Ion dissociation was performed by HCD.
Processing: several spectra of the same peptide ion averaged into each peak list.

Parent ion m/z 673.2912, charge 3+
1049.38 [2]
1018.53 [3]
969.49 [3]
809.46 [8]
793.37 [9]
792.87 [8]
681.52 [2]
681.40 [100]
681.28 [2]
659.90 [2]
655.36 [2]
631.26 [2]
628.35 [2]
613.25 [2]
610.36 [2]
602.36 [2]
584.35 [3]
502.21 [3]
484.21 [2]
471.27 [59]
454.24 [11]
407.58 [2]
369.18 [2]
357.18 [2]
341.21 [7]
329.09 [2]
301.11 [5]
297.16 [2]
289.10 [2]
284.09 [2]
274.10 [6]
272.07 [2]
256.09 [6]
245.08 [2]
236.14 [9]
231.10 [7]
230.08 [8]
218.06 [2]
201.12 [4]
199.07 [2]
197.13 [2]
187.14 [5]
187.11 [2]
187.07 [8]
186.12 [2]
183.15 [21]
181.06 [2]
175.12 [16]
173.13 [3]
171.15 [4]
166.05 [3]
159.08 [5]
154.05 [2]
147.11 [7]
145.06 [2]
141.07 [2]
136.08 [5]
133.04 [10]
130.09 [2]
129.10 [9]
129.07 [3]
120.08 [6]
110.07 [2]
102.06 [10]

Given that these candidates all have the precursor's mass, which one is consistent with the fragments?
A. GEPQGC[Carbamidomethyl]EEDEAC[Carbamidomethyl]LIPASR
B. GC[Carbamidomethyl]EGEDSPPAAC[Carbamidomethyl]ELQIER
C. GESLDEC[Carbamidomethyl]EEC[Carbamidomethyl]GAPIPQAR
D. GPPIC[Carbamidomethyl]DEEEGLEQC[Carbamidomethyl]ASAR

Final answer: C, GESLDEC[Carbamidomethyl]EEC[Carbamidomethyl]GAPIPQAR.

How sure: 0.99
Fragment annotation: y1 (175.12), y4 (471.27), y4 2+ (236.14), y5 (584.35), y6 (681.40), y6 2+ (341.21), y8 (809.46), y9 (969.49), b2 (187.07), b3 (274.10), b5 (502.21), b6 (631.26), y4-NH3 (454.24), b3-H2O (256.09), b4-H2O (369.18), b5-H2O (484.21), b6-H2O (613.25), a2 (159.08), GA internal (129.07), SL-CO internal (173.13), SL internal (201.12), C[Carbamidomethyl]G internal (218.06), DE internal (245.08), C[Carbamidomethyl]GA internal (289.10), PQA internal (297.16), immonium E (102.06), immonium C(cam) (133.04)